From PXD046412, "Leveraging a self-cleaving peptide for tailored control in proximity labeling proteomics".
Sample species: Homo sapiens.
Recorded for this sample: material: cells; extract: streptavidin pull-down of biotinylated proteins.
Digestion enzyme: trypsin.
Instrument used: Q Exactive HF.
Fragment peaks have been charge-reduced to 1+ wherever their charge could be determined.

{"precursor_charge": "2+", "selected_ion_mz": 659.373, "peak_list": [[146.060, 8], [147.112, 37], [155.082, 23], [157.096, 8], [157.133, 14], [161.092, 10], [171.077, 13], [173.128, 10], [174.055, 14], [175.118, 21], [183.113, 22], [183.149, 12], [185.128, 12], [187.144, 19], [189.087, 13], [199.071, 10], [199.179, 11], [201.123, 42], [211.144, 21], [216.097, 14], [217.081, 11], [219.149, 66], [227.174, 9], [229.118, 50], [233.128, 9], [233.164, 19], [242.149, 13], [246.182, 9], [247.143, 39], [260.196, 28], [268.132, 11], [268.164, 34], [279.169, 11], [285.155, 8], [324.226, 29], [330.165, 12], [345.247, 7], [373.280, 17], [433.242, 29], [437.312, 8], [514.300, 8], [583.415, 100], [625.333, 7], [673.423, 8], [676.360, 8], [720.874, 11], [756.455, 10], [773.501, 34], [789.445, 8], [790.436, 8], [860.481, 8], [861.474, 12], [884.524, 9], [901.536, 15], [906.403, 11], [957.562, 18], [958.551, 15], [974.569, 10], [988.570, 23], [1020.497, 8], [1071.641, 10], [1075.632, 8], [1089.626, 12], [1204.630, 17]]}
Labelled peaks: 147.112 is y1, 260.196 is y2, 373.280 is y3, 583.415 is y5, 901.536 is y7, 988.570 is y8, 1089.626 is y9, 229.118 is b2, 330.165 is b3, 756.455 is y6-NH3, 884.524 is y7-NH3, 201.123 is a2, 324.226 is internal-PLL, 437.312 is internal-PLLL, 514.300 is internal-W(+3.99)PLL
Top candidate: LDTSQW(+3.99)PLLLK
Estimated confidence: 0.90
Mods: oxidation to kynurenine on W6 | Formula: C61H100N14O18 | Calculated mass: 1316.7340 Da | Bond coverage: 7 of 10 | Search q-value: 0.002 | Source protein: H/ACA ribonucleoprotein complex subunit DKC1 (DKC1, O60832) | Location: 47-57 | Protein's organism: Homo sapiens | Neutral mass: 1316.731 Da | Order not shown by the fragments: L1-D2, Q5-W6, P7-L8